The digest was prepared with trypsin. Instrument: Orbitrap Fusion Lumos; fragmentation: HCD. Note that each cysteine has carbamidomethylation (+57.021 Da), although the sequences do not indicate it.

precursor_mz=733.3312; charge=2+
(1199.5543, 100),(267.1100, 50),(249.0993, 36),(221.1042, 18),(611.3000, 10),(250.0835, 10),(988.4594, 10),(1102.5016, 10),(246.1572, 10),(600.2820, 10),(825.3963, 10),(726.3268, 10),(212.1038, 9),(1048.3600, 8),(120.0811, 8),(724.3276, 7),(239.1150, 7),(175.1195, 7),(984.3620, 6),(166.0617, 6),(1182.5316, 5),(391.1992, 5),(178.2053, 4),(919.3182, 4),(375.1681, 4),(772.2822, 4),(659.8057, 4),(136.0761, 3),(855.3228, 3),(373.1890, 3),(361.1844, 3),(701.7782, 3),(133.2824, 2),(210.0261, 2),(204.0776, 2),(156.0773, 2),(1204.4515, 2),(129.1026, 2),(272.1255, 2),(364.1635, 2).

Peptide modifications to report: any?
No modification to report.

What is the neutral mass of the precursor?
The value is 1464.648 Da, the product of (m/z − 1.00728) and 2.

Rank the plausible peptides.
EHPNYVDCYLR
Assignment confidence: 99%

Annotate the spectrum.
mz,ion
175.1195,y1
611.3000,y4
726.3268,y5
825.3963,y6
988.4594,y7
1102.5016,y8
1199.5543,y9
600.2820,y9^2+
267.1100,b2
364.1635,b3
1182.5316,y9-NH3
659.8057,y10-H2O^2+
249.0993,b2-H2O
239.1150,a2
724.3276,prec-H2O^2+
212.1038,internal PN
375.1681,internal PNY
136.0761,imm(Y)

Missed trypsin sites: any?
No missed sites.

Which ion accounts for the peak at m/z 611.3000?
The ion y4 gives the peak at m/z 611.3000; it corresponds to the last 4 residues (CYLR), charge 1+.

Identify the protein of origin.
RNA polymerase-associated protein CTR9 homolog (CTR9, Q6PD62), residues 526 to 536.

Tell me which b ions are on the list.
b2 and b3.